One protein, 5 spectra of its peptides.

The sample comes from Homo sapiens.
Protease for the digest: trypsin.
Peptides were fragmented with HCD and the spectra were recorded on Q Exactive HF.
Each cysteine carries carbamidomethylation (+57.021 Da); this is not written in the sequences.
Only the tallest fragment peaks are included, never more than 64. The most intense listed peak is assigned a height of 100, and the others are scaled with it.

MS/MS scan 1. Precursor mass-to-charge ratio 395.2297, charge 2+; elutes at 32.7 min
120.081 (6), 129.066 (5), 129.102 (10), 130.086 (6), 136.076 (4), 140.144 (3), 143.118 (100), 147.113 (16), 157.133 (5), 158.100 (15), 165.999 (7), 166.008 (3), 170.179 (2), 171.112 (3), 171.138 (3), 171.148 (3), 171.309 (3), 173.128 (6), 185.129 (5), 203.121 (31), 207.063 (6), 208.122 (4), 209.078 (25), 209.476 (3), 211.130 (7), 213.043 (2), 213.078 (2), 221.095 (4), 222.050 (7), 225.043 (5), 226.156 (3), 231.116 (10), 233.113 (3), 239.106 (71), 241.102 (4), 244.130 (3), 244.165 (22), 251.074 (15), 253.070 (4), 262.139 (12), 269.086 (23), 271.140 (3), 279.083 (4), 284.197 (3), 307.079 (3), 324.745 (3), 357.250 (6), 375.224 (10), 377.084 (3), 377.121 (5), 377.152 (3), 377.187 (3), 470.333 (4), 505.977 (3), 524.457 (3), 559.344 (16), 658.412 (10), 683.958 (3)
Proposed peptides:
1) MVALLDK | high, 98%
Fragment assignments: 147.113 = y1 +K, 262.139 = y2 +D, 375.224 = y3 +L, 559.344 = y5 +AL, 658.412 = y6 +V, 231.116 = b2 +MV, 129.102 = y1-H2O, 130.086 = y1-NH3, 244.130 = y2-H2O, 203.121 = a2, 284.197 = int VAL

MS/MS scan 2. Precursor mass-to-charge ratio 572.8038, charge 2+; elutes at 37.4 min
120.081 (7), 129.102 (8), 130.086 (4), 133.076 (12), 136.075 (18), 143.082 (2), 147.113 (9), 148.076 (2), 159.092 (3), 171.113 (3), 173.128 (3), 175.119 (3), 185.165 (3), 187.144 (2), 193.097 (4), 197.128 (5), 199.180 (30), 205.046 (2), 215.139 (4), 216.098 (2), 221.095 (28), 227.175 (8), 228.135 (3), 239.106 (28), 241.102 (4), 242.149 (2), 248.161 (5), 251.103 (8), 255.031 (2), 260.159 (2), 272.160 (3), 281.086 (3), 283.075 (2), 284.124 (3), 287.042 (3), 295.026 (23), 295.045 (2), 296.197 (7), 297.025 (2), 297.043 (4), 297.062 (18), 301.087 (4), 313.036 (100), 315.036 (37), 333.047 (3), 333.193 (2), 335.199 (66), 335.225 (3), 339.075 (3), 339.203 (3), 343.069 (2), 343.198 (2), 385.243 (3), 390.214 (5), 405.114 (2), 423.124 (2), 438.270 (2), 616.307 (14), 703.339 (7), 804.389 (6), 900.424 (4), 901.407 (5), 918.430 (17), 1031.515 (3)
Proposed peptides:
1) LLNTSPEGWK | high, 99%
Fragment assignments: 147.113 = y1 +K, 333.193 = y2 +W, 390.214 = y3 +G, 616.307 = y5 +PE, 703.339 = y6 +S, 804.389 = y7 +T, 918.430 = y8 +N, 1031.515 = y9 +L, 227.175 = b2 +LL, 129.102 = y1-H2O, 130.086 = y1-NH3, 900.424 = y8-H2O, 901.407 = y8-NH3, 199.180 = a2, 159.092 = immonium W

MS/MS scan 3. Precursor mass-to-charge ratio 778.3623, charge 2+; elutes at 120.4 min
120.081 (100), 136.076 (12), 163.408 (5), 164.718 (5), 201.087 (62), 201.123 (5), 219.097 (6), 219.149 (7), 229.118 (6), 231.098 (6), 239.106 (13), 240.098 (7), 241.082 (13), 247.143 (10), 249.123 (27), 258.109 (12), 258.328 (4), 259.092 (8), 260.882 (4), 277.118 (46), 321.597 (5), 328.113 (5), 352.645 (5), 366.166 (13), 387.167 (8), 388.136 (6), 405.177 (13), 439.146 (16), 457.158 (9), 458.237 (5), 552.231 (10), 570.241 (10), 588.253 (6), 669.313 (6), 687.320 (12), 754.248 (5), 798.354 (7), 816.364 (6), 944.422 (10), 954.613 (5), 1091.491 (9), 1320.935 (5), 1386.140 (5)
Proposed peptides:
1) EEESLVEQFVFEA | high, 99%
Fragment assignments: 219.097 = y2 +EA, 366.166 = y3 +F, 259.092 = b2 +EE, 388.136 = b3 +E, 588.253 = b5 +SL, 687.320 = b6 +V, 816.364 = b7 +E, 944.422 = b8 +Q, 1091.491 = b9 +F, 201.087 = y2-H2O, 241.082 = b2-H2O, 457.158 = b4-H2O, 570.241 = b5-H2O, 669.313 = b6-H2O, 798.354 = b7-H2O, 231.098 = a2, 201.123 = int SL, 219.149 = int FV-CO, 229.118 = int VE, 240.098 = int EQ-H2O, 247.143 = int FV, 249.123 = int FE-CO, 258.109 = int EQ, 277.118 = int FE, 387.167 = int EQF-H2O, 405.177 = int EQF, 120.081 = immonium F

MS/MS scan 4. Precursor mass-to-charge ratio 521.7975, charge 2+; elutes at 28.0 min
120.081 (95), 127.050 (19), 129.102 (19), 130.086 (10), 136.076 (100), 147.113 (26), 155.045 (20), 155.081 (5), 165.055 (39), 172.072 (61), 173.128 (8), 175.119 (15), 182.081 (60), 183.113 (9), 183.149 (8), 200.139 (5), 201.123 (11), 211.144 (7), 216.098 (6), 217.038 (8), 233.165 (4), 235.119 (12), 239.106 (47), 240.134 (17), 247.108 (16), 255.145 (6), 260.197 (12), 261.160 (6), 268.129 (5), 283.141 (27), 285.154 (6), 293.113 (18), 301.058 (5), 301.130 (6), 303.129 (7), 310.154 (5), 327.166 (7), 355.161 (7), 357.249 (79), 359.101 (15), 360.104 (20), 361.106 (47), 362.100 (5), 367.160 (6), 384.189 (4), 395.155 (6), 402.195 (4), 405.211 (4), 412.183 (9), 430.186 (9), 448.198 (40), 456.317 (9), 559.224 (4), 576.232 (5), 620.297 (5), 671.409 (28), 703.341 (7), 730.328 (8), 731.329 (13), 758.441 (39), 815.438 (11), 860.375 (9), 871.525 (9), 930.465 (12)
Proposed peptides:
1) GNLSSQVPLK | high, 99%
Fragment assignments: 147.113 = y1 +K, 260.197 = y2 +L, 357.249 = y3 +P, 456.317 = y4 +V, 671.409 = y6 +SQ, 758.441 = y7 +S, 871.525 = y8 +L, 172.072 = b2 +GN, 285.154 = b3 +L, 129.102 = y1-H2O, 130.086 = y1-NH3, 155.045 = b2-NH3, 268.129 = b3-NH3, 355.161 = b4-NH3, 303.129 = int SSQ, 402.195 = int NLSS

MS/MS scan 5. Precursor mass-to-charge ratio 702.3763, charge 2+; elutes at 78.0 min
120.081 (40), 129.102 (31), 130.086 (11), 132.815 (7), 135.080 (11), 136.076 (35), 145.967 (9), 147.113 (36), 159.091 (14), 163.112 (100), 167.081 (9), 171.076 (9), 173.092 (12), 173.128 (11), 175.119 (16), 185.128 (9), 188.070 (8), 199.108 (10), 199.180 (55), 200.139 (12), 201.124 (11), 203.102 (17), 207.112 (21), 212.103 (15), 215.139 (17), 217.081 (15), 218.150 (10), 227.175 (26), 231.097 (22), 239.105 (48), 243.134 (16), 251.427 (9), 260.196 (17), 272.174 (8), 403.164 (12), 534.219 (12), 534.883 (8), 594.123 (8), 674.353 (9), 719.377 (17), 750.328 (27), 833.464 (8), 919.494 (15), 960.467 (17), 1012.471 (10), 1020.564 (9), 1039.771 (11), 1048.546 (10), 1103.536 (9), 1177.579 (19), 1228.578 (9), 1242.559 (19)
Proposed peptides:
1) ILEESLCELVAK | high, 99%
Fragment assignments: 147.113 = y1 +K, 218.150 = y2 +A, 719.377 = y6, 919.494 = y8 +SL, 1048.546 = y9 +E, 1177.579 = y10 +E, 227.175 = b2 +IL, 129.102 = y1-H2O, 130.086 = y1-NH3, 200.139 = y2-H2O, 201.124 = y2-NH3, 199.180 = a2, 403.164 = int LCE

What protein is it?
DNA-dependent protein kinase catalytic subunit (PRKDC, P78527).